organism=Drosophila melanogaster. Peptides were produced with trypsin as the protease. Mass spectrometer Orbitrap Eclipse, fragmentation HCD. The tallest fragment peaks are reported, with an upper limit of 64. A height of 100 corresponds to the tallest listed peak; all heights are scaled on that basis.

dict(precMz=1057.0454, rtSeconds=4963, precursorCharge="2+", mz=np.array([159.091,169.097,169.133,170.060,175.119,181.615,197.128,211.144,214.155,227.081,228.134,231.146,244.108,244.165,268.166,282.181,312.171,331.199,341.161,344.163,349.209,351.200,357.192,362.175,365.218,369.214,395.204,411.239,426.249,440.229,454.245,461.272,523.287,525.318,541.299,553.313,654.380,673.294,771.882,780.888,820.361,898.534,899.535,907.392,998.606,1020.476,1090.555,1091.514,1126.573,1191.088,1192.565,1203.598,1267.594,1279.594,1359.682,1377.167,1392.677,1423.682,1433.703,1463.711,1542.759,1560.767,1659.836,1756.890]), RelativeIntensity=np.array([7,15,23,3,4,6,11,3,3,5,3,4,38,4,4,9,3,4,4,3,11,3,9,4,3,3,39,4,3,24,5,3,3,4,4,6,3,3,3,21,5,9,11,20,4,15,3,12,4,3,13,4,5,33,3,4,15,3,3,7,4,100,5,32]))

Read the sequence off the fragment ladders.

Taking the precursor at m/z 1057.0454 with its charge of 2+, we get a neutral mass of 2112.076 Da.

y ladder as read from the C-terminus, with water plus a proton (19.018) as the base:
y1 175.119: +156.101 = R
y3 395.204: +220.085 = a gap, perhaps G + Y
y5 673.294: +278.090 = a gap, perhaps D + Y, or F + M, or M + M(+15.99)
y6 820.361: +147.067 = F
y7 907.392: +87.031 = S
y8 1020.476: +113.084 = L/I
y9 1091.514: +71.038 = A
y10 1192.565: +101.051 = T
y11 1279.594: +87.029 = S
y12 1392.677: +113.083 = L/I
y13 1463.711: +71.034 = A
y14 1560.767: +97.056 = P
y15 1659.836: +99.069 = V
y16 1756.890: +97.054 = P
End of the y ladder to MH+: 356.19 = residues not identified by this step

The b series goes from the N-terminus, and its starting value is a proton (1.007):
b2 244.108: +243.101 = a gap, perhaps D + Q, or E + N, or G + W
b3 357.192: +113.084 = L/I
b4 454.245: +97.053 = P
b5 553.313: +99.068 = V

So far the sequence reads [gap 243.101]LPVPALSTALSF[gap 278.090][gap 220.085]R, with masses in place of the unread parts. I and L are not distinguished.

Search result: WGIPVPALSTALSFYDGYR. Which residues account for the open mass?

- WG: calculated 243.101, observed 243.101
- YD: calculated 278.090, observed 278.090
- GY: calculated 220.085, observed 220.085
The whole peptide comes to 2112.068 Da, against 2112.076 measured.

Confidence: very strong
What each peak is: y14 1560.767, y3 395.204, b2 244.108, y11 1279.594, y16 1756.890, internal-PV-CO 169.133, y14^2 780.888, y7 907.392, internal-PA 169.097, y12 1392.677, y8 1020.476, y10 1192.565, y9 1091.514, internal-PV 197.128, internal-PAL 282.181, b3 357.192, y13 1463.711, imm(W) 159.091, b5 553.313, y15 1659.836, y6 820.361, b4 454.245, internal-PALSTA 541.299, internal-GIP 268.166, y14-H2O 1542.759, y1 175.119, a5 525.318, internal-PVPA 365.218, internal-IP 211.144, y5 673.294, y14-H2O^2 771.882, internal-PALS 369.214, a4 426.249